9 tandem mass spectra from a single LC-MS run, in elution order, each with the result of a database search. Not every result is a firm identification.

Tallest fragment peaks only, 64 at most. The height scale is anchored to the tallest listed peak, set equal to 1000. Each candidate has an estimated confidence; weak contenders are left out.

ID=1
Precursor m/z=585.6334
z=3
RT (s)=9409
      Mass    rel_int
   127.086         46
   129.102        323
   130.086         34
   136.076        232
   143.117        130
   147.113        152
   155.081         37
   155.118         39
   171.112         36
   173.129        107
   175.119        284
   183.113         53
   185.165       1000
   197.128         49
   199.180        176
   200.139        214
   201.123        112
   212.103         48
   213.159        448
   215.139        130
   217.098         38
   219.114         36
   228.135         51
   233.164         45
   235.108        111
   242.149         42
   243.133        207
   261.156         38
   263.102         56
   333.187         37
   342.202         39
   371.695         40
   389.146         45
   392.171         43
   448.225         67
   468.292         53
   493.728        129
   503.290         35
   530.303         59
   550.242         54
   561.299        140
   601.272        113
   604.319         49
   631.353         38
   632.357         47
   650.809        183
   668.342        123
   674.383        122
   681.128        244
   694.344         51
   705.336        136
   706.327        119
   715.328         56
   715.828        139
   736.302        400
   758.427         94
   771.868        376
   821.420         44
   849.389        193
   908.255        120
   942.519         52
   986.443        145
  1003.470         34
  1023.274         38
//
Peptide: KAFTGYLGPNQESWR picked at isotope +1 [35%]; LVPDSFDKSSANSFLK [5%]
Marked peaks (top candidate):
- immonium Y, 136.076
- y1, 175.119
- b2-NH3, 183.113
- b2, 200.139
- y3, 448.225
- b6, 668.342
- y5, 705.336
- b8-NH3, 821.420

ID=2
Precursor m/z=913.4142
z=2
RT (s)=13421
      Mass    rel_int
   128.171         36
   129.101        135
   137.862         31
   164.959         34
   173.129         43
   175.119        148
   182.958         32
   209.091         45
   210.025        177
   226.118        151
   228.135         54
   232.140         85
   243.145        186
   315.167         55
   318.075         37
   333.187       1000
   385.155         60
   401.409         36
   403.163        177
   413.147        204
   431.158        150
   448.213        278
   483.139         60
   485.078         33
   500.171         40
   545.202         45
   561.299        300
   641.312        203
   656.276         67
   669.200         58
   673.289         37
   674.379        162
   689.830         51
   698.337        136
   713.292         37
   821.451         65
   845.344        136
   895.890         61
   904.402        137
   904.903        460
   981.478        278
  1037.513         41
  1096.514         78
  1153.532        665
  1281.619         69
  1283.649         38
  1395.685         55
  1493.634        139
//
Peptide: C[Pyro-carbamidomethyl]SSLNKGDC[Carbamidomethyl]FILDTGR [70%]
Marked peaks:
- y1, 175.119
- int(LN), 228.135
- y2, 232.140
- int(NK), 243.145
- int(SLN), 315.167
- b3, 318.075
- y3, 333.187
- a4, 403.163
- b4-H2O, 413.147
- b4, 431.158
- y4, 448.213
- b5, 545.202
- y5, 561.299
- y11++, 641.312
- b6-NH3, 656.276
- b6, 673.289
- y6, 674.379
- y12-NH3++, 689.830
- y12++, 698.337
- b7-NH3, 713.292
- y7, 821.451
- b8, 845.344
- precursor-H2O++, 904.402
- precursor-NH3++, 904.903
- y8, 981.478
- y9, 1096.514
- y10, 1153.532
- y11, 1281.619
- b13, 1493.634

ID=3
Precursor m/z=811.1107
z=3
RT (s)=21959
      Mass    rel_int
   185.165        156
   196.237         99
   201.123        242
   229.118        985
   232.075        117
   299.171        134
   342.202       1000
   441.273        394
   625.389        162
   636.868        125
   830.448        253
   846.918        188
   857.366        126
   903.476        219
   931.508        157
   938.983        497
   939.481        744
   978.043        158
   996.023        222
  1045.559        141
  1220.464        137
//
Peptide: DLLVIAIGEQPNVHTPGRPEFK picked at isotope +1 [90%]
PTMs: none
Marked peaks:
- a2, 201.123
- b2, 229.118
- b3, 342.202
- b4, 441.273
- b6, 625.389
- y7, 830.448
- y15++, 846.918
- y16++, 903.476
- y8, 931.508
- y17++, 938.983
- y17++ isotope, 939.481
- b19-NH3++, 996.023

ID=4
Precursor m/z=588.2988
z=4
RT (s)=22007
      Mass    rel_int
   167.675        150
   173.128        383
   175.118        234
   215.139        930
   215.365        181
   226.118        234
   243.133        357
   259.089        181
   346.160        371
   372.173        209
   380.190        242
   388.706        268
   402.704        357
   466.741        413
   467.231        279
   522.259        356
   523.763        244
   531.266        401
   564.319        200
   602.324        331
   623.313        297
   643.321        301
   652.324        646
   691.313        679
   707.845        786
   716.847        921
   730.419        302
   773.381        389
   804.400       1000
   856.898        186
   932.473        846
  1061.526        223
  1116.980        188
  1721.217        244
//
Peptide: LEGMFKDIEHSKELM[Oxidation]PHYK picked at isotope +2 [75%]
Marked peaks:
- a2, 215.139
- b2, 243.133
- y5++, 346.160
- int(IEH), 380.190
- y6++, 402.704
- y7++, 467.231
- y8-H2O++, 522.259
- y8++, 531.266
- y10++, 643.321
- y5, 691.313
- y11++, 707.845
- y6, 804.400
- y8, 1061.526

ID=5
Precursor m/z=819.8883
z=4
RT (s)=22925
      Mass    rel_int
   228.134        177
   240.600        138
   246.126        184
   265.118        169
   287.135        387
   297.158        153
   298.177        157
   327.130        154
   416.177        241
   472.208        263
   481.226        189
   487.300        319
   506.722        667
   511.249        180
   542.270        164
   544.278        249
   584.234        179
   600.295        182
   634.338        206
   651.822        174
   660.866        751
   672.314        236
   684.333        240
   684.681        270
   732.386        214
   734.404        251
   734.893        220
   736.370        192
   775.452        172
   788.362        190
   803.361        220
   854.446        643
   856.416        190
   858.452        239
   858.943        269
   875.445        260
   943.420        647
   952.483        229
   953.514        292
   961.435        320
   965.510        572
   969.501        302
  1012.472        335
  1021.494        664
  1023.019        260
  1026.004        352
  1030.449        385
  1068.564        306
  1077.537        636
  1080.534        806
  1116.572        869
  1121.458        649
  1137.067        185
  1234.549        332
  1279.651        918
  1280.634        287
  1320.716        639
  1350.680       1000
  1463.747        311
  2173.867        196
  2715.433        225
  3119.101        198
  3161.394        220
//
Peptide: VPAFEGSDGTC[Carbamidomethyl]IYETNAIAYYVSNAQLHGK picked at isotope +1 [90%]
PTMs: carbamidomethylation on C11
Marked peaks:
- int(TNA), 287.135
- int(ETNA), 416.177
- b5, 544.278
- y13++, 732.386
- b8, 803.361
- y8, 854.446
- y16++, 875.445
- b10-H2O, 943.420
- y9, 953.514
- b10, 961.435
- y18++, 1021.494
- y10, 1116.572
- b11, 1121.458
- b12, 1234.549
- y11, 1279.651
- y12, 1350.680
- y13, 1463.747

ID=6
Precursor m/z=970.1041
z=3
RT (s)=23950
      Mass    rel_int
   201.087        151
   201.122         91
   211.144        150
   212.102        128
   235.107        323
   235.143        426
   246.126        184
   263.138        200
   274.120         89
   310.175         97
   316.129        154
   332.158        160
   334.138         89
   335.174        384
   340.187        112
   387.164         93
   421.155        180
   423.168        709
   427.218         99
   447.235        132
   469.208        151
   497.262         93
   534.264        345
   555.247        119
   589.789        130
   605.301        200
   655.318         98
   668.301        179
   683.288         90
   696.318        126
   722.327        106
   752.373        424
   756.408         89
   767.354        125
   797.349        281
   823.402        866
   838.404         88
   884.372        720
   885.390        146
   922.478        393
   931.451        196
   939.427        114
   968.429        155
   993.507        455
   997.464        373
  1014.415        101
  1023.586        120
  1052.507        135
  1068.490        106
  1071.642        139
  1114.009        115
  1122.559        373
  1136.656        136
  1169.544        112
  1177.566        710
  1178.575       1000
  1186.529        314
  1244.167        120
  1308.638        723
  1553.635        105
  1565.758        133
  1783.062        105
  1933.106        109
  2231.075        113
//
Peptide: VYC[Carbamidomethyl]LM[Oxidation]GDGETAEGSIWEAVAFASHYK picked at isotope +1 [99%]
PTMs: carbamidomethylation on C3 and oxidation on M5
Marked peaks:
- int(AE), 201.087
- int(SI), 201.122
- a2, 235.143
- int(C[Carbamidomethyl]L-CO), 246.126
- b2, 263.138
- int(C[Carbamidomethyl]L), 274.120
- y2, 310.175
- int(WE), 316.129
- int(WEA), 387.164
- int(C[Carbamidomethyl]LM[Oxidation]), 421.155
- b3, 423.168
- y3, 447.235
- y9++, 497.262
- y4, 534.264
- y5, 605.301
- b5, 683.288
- y6, 752.373
- y7, 823.402
- y8, 922.478
- y9, 993.507
- y10, 1122.559
- y22++, 1186.529
- y11, 1308.638
- y14, 1565.758

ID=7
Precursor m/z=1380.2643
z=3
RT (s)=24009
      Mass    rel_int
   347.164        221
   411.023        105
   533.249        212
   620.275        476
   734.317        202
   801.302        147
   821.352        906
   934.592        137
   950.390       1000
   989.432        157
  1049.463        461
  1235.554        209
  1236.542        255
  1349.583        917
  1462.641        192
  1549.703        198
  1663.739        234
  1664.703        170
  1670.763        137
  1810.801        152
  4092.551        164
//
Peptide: DSGNSEVEGIDTTNAC[Carbamidomethyl]YGGTNALFNSINWVESNSWDGR picked at isotope +2 [60%]; DSGN[Deamidated]SEVEGIDTTNAC[Carbamidomethyl]YGGTNALFNSINWVESNSWDGR picked at isotope +1 [10%]; DSGNSEVEGIDTTN[Deamidated]AC[Carbamidomethyl]YGGTNALFNSINWVESNSWDGR picked at isotope +1 [10%]; DSGNSEVEGIDTTNAC[Carbamidomethyl]YGGTN[Deamidated]ALFNSINWVESNSWDGR picked at isotope +1 [10%]
Marked peaks (top candidate):
- y3, 347.164
- y4, 533.249
- y5, 620.275
- y6, 734.317
- b8-NH3, 801.302
- y7, 821.352
- y8, 950.390
- y9, 1049.463
- y10, 1235.554
- y11, 1349.583
- y13, 1549.703
- y14, 1663.739
- y15, 1810.801

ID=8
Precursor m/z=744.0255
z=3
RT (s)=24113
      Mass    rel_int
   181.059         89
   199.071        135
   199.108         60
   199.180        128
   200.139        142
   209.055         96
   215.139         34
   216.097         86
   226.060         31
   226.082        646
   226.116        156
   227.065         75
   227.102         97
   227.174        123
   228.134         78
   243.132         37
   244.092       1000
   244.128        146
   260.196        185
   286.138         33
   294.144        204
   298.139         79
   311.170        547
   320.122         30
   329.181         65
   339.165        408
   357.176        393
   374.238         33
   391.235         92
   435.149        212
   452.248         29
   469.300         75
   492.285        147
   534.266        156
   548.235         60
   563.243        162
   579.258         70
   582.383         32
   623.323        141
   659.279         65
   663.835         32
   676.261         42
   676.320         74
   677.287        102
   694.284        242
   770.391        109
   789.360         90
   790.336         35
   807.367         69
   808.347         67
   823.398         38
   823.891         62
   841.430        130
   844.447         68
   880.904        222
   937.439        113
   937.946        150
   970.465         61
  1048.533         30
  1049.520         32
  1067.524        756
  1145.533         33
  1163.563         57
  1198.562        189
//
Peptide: ENILN[Deamidated]GFDKMPEAFMTMLK [90%]
PTMs: deamidation on N5
Marked peaks:
- int(PE-CO), 199.108
- int(IL-CO), 199.180
- int(NI-CO), 200.139
- a2, 216.097
- b2-H2O, 226.082
- b2-NH3, 227.065
- int(PE), 227.102
- int(IL), 227.174
- int(NI), 228.134
- b2, 244.092
- int(DK), 244.128
- y2, 260.196
- int(LN[Deamidated]G), 286.138
- int(PEA), 298.139
- int(N[Deamidated]GF), 320.122
- a3, 329.181
- b3-H2O, 339.165
- b3, 357.176
- y3, 391.235
- int(N[Deamidated]GFD), 435.149
- b4-H2O, 452.248
- y4, 492.285
- y9++, 534.266
- y5, 623.323
- y11++, 663.835
- y6, 770.391
- y14++, 823.398
- y7, 841.430
- y15++, 880.904
- y16++, 937.439
- y16++ isotope, 937.946
- y8, 970.465
- y9-H2O, 1049.520
- y9, 1067.524
- b10-H2O, 1145.533
- y10, 1198.562

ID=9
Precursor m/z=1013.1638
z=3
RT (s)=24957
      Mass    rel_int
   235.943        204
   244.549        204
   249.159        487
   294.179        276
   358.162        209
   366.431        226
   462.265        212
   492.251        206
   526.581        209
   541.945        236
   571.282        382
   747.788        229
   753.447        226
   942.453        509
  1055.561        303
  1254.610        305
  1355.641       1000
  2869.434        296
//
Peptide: LYEDLESYQIVQSIGNEILEEYNFK picked at isotope +1 [90%]
PTMs: none
Marked peaks:
- a2, 249.159
- y2, 294.179
- int(EDL), 358.162
- y4, 571.282
- y7, 942.453
- y11, 1355.641

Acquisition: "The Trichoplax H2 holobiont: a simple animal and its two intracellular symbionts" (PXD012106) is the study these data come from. Origin (species): Trichoplax sp. H2. Metaproteomics of whole Trichoplax H2 animals hosting two intracellular bacterial symbionts. Pooled samples of 10 or 30 individuals were analysed to characterise symbiont physiology. No experimental contrast between conditions is designed. Recorded for this sample: material: whole animals. Proteins were cut into peptides with trypsin. Instrument: Q Exactive, HCD.